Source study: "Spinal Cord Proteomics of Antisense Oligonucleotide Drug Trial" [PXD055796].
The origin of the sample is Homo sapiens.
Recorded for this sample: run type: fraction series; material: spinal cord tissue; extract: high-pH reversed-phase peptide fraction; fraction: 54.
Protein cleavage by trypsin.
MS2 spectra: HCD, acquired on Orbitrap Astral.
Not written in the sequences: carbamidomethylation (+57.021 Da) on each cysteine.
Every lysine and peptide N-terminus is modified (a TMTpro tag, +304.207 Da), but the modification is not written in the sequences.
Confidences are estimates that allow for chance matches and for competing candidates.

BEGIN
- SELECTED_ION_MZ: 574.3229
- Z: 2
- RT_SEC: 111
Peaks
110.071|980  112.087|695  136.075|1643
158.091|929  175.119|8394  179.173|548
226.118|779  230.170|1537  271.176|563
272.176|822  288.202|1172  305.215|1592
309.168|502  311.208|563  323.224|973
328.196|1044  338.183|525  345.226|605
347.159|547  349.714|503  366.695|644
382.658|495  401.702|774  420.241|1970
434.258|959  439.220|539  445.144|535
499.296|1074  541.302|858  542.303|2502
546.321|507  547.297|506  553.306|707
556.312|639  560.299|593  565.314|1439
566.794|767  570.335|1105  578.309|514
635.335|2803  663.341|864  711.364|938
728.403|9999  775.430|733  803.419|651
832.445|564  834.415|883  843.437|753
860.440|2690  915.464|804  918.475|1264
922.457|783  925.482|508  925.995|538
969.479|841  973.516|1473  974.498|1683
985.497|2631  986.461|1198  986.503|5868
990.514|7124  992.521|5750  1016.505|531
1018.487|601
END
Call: DGTGPAGLR
Confidence: secure, 99%
Close rivals: none close
PTMs: only the fixed ones | Formula: C42[13C]7H83N13[15N]2O16 | Error: -0.5 ppm | Matched intensity: 43% | Bonds covered: 6 of 8 | Source protein: Phagosome assembly factor 1 (PHAF1, Q9BSU1) | Species: Homo sapiens
Identified fragments: y8 728.403, y1 175.119, b4 635.335, b7 860.440, b1 420.241, cleaved tag 305.215, b8 973.516, precursor-18^2 565.314, y2 288.202, y6 570.335, y3-17 328.196, y1-17 158.091, internal GPA 226.118, a6 775.430, y6-17 553.306, imm R-17 112.087, b6 803.419, y3 345.226, b3-18 560.299, a7 832.445, y2-17 271.176, b3 578.309